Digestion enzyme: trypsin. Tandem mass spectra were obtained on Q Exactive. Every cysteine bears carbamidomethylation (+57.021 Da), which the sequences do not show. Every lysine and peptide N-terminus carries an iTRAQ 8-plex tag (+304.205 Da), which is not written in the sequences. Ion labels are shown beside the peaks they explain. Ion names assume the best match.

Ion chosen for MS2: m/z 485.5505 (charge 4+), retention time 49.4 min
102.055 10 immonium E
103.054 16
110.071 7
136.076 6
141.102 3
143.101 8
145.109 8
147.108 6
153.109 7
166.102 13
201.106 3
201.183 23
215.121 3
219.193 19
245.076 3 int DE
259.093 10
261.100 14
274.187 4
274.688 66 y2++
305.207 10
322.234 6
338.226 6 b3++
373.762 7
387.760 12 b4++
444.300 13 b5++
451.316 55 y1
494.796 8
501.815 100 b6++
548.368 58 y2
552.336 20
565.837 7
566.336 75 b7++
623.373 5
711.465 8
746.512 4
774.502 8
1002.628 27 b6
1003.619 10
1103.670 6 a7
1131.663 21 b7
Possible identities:
1) RITVIDEIFPK - very strong, 99%
Error: -1.8 ppm | Intensity explained: 65% | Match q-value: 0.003 | Protein match: GCHV-induced protein 2 (Gig2, M1RGA7) | Taxon: Ctenopharyngodon idella | Observed mass: 1938.173 Da